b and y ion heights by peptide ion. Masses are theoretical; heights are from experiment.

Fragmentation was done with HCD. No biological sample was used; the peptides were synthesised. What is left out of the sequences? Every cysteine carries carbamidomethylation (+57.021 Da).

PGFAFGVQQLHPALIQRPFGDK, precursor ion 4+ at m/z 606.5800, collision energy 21
147.113 / 10% = y1
155.081 / 31% = b2
302.150 / 30% = b3
373.187 / 39% = b4
460.258 / 6% = y12 3+
520.255 / 25% = b5
540.639 / 4% = y14 3+
563.282 / 3% = y5
577.277 / 6% = b6
583.325 / 14% = y15 3+
591.806 / 29% = b11 2+
616.348 / 12% = y16 3+
621.354 / 53% = y11 2+
635.355 / 78% = y17 3+
676.345 / 12% = b7
684.378 / 100% = y18 3+
689.883 / 27% = y12 2+
708.057 / 58% = y19 3+
746.425 / 9% = y13 2+
757.080 / 29% = y20 3+
759.736 / 21% = b21 3+
776.087 / 34% = y21 3+
804.404 / 3% = b8
810.454 / 9% = y14 2+
874.484 / 10% = y15 2+
932.462 / 5% = b9
952.529 / 7% = y17 2+
1026.063 / 4% = y18 2+
1045.547 / 3% = b10

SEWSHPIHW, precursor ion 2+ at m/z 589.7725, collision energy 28
205.097 / 100% = y1
217.082 / 38% = b2
342.156 / 52% = y2
345.180 / 10% = y5 2+
388.696 / 9% = y6 2+
403.161 / 16% = b3
455.240 / 7% = y3
481.735 / 77% = y7 2+
487.728 / 46% = b8 2+
490.193 / 11% = b4
546.257 / 13% = y8 2+
552.293 / 88% = y4
627.252 / 32% = b5
689.352 / 24% = y5
724.305 / 5% = b6
776.384 / 44% = y6
837.389 / 29% = b7
962.463 / 41% = y7

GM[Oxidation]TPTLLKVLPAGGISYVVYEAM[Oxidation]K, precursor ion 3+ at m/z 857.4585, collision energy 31
147.113 / 17% = y1
205.064 / 79% = b2
294.148 / 28% = y2
306.112 / 67% = b3
365.185 / 42% = y3
494.228 / 44% = y4
535.818 / 6% = b10 2+
617.296 / 8% = b6
648.373 / 8% = b13 2+
657.291 / 90% = y5
676.884 / 21% = b14 2+
730.380 / 15% = b7
733.426 / 10% = b15 2+
750.874 / 39% = y14 2+
756.360 / 100% = y6
776.942 / 7% = b16 2+
807.416 / 8% = y15 2+
855.428 / 73% = y7
858.474 / 93% = b17 2+
858.475 / 93% = b8
957.542 / 37% = b19 2+
957.544 / 37% = b9
1018.491 / 43% = y8
1070.628 / 64% = b10
1105.523 / 91% = y9
1133.132 / 18% = y21 2+
1183.656 / 6% = y22 2+
1212.631 / 7% = b23 2+
1275.629 / 9% = y11
1332.650 / 21% = y12
1352.761 / 20% = b14
1500.740 / 47% = y14

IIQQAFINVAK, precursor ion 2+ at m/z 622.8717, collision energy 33
147.113 / 25% = y1
218.150 / 42% = y2
227.175 / 49% = b2
317.218 / 22% = y3
346.211 / 3% = y6 2+
355.234 / 24% = b3
381.729 / 2% = y7 2+
431.261 / 79% = y4
445.758 / 1% = y8 2+
483.293 / 7% = b4
509.788 / 3% = y9 2+
544.345 / 71% = y5
554.330 / 7% = b5
566.330 / 2% = y10 2+
691.414 / 72% = y6
701.398 / 5% = b6
762.451 / 100% = y7
814.482 / 1% = b7
890.509 / 68% = y8
928.525 / 1% = b8
1018.568 / 57% = y9
1131.652 / 7% = y10

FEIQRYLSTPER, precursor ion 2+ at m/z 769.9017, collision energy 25
175.119 / 73% = y1
277.118 / 11% = b2
401.214 / 14% = y3
589.294 / 10% = y5
631.846 / 100% = y10 2+
674.362 / 8% = b5
702.378 / 9% = y6
865.441 / 11% = y7
1138.589 / 27% = b9
1364.684 / 49% = b11

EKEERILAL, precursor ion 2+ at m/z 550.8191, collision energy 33
132.102 / 26% = y1
203.139 / 33% = y2
258.145 / 3% = b2
387.187 / 4% = b3
393.211 / 2% = b6 2+
449.753 / 6% = b7 2+
485.272 / 9% = b8 2+
486.298 / 16% = y8 2+
585.408 / 11% = y5
672.331 / 7% = b5
714.451 / 29% = y6
785.415 / 7% = b6
843.493 / 100% = y7
898.499 / 15% = b7
969.536 / 11% = b8

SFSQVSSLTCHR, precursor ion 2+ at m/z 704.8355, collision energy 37
175.119 / 59% = y1
235.108 / 74% = b2
472.209 / 33% = y3
573.256 / 43% = y4
686.340 / 63% = y5
773.372 / 44% = y6
860.404 / 100% = y7
959.473 / 40% = y8
1174.563 / 29% = y10

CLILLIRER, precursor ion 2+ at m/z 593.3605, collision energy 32
175.119 / 98% = y1
274.122 / 100% = b2
387.206 / 43% = b3
456.803 / 25% = y7 2+
500.290 / 17% = b4
573.347 / 15% = y4
686.431 / 19% = y5
799.515 / 24% = y6
882.559 / 15% = b7
912.599 / 24% = y7
1011.602 / 30% = b8

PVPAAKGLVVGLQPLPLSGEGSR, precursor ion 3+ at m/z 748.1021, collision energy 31
175.119 / 2% = y1
197.128 / 42% = b2
294.181 / 1% = b3
319.172 / 5% = y3
365.218 / 1% = b4
401.706 / 33% = y8 2+
417.266 / 1% = b9 2+
436.255 / 2% = b5
448.215 / 1% = y4
458.248 / 2% = y9 2+
466.800 / 1% = b10 2+
495.311 / 3% = b11 2+
505.237 / 5% = y5
506.775 / 8% = y10 2+
551.853 / 3% = b12 2+
564.350 / 2% = b6
570.804 / 1% = y11 2+
592.269 / 13% = y6
615.882 / 4% = b13 2+
621.372 / 1% = b7
664.408 / 2% = b14 2+
705.353 / 5% = y7
720.951 / 1% = b15 2+
734.456 / 3% = b8
802.405 / 88% = y8
833.524 / 5% = b9
915.489 / 7% = y9
932.593 / 4% = b10
939.544 / 1% = y19 2+
989.614 / 4% = b11
1012.542 / 100% = y10
1023.589 / 17% = y21 2+
1102.698 / 7% = b12
1140.601 / 7% = y11
1230.757 / 9% = b13
1253.685 / 2% = y12
1310.706 / 5% = y13
1409.775 / 3% = y14
1440.894 / 1% = b15
1508.843 / 1% = y15
1678.949 / 1% = y17

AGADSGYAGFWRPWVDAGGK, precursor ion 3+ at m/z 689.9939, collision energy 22
129.066 / 17% = b2
147.113 / 1% = y1
200.103 / 20% = b3
204.134 / 1% = y2
261.156 / 1% = y3
315.130 / 33% = b4
332.193 / 13% = y4
402.162 / 16% = b5
415.214 / 2% = y8 2+
447.220 / 2% = y5
459.183 / 5% = b6
493.264 / 5% = y9 2+
546.288 / 1% = y6
586.304 / 8% = y10 2+
620.281 / 6% = b12 2+
622.247 / 9% = b7
659.838 / 8% = y11 2+
688.349 / 50% = y12 2+
693.284 / 7% = b8
723.867 / 59% = y13 2+
750.305 / 1% = b9
805.399 / 38% = y14 2+
829.420 / 10% = y8
833.910 / 100% = y15 2+
868.894 / 6% = b16 2+
877.426 / 99% = y16 2+
897.374 / 1% = b10
934.939 / 84% = y17 2+
961.434 / 3% = b19 2+
970.458 / 22% = y18 2+
985.521 / 1% = y9
998.969 / 16% = y19 2+

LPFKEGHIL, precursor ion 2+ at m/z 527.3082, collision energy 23
132.102 / 3% = y1
211.144 / 10% = b2
245.186 / 9% = y2
358.213 / 4% = b3
405.219 / 18% = b7 2+
422.240 / 8% = y7 2+
439.266 / 2% = y4
461.761 / 64% = b8 2+
470.766 / 100% = y8 2+
486.307 / 2% = b4
568.309 / 4% = y5
615.350 / 2% = b5
696.404 / 7% = y6
809.430 / 15% = b7
843.472 / 23% = y7
940.525 / 10% = y8

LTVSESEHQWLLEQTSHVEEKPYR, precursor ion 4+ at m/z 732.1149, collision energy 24
175.119 / 1% = y1
215.139 / 34% = b2
314.207 / 1% = b3
346.690 / 1% = y5 2+
401.239 / 2% = b4
435.235 / 2% = y3
458.565 / 1% = y11 3+
460.745 / 1% = y7 2+
501.579 / 1% = y12 3+
506.241 / 1% = b9 2+
529.275 / 1% = y8 2+
530.282 / 1% = b5
539.274 / 3% = y13 3+
563.330 / 2% = y4
572.791 / 1% = y9 2+
576.969 / 1% = y14 3+
599.280 / 4% = b10 2+
623.315 / 4% = y10 2+
638.995 / 1% = y15 3+
655.822 / 5% = b11 2+
681.681 / 1% = y16 3+
687.344 / 5% = y11 2+
692.373 / 1% = y5
712.364 / 1% = b12 2+
727.368 / 4% = y17 3+
751.865 / 12% = y12 2+
770.382 / 2% = y18 3+
776.886 / 1% = b13 2+
799.393 / 9% = y19 3+
808.407 / 18% = y13 2+
821.415 / 2% = y6
842.407 / 11% = y20 3+
864.949 / 8% = y14 2+
871.417 / 65% = y21 3+
883.416 / 1% = b8
891.439 / 1% = b15 2+
904.440 / 100% = y22 3+
917.780 / 1% = b23 3+
920.484 / 1% = y7
938.123 / 30% = y23 3+
957.989 / 4% = y15 2+
1011.474 / 1% = b9
1022.018 / 2% = y16 2+
1057.542 / 1% = y8
1090.548 / 1% = y17 2+
1117.540 / 1% = b19 2+
1144.575 / 1% = y9
1197.553 / 2% = b10
1198.585 / 2% = y19 2+
1310.638 / 1% = b11
1423.722 / 1% = b12

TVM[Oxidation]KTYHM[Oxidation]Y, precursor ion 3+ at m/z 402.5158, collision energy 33
182.081 / 100% = y1
201.123 / 45% = b2
329.117 / 96% = y2
348.159 / 7% = b3
429.694 / 22% = y6 2+
439.215 / 99% = b7 2+
466.175 / 93% = y3
476.254 / 15% = b4
503.212 / 51% = y7 2+
552.746 / 13% = y8 2+
629.239 / 33% = y4
730.286 / 69% = y5
858.381 / 47% = y6
877.424 / 22% = b7